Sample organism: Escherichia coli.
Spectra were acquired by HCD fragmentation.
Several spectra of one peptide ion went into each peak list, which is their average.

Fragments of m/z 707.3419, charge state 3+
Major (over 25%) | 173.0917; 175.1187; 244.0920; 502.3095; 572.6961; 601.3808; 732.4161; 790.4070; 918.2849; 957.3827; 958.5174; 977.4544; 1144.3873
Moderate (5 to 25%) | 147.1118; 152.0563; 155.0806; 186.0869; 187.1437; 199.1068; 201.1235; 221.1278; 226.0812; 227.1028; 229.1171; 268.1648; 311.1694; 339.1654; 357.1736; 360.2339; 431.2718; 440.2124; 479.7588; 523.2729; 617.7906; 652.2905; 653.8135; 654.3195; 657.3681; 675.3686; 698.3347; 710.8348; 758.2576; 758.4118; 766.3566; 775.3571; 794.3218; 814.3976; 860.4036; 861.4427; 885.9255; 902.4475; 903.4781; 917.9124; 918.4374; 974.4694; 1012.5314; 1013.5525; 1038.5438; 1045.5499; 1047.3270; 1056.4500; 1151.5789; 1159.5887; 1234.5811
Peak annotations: b2-H2O = 155.0806, b2 = 173.0917, internal PE-CO = 199.1068, internal ID-CO = 201.1235, internal EN-H2O = 226.0812, internal PE = 227.1028, internal ID = 229.1171, internal EN = 244.0920, b3-H2O = 268.1648, internal LEN-H2O = 339.1654, internal LEN = 357.1736, y3 = 360.2339, y4 = 431.2718, b5-H2O = 440.2124, y9 2+ = 479.7588, y5 = 502.3095, y10 2+ = 523.2729, y6 = 601.3808, y12 2+ = 653.8135, y13 2+ = 710.8348, y7 = 732.4161, y14-H2O 2+ = 766.3566, y14 2+ = 775.3571, b8 = 814.3976, y16 2+ = 860.4036, y17-CH4SO 2+ = 885.9255, y17 2+ = 917.9124, y9 = 958.5174, y18 2+ = 974.4694, y10 = 1045.5499, y11 = 1159.5887
Top hit: ATIDGLENM(ox)NSPEMVAAKRG
Chance of being right: 99%
Modifications: oxidation on M9; Explained intensity: 49%; Bonds covered: 14 of 19; Species: Escherichia coli; Residues whose order the peaks leave open: A1-T2, G5-L6, P12-E13, K18-G20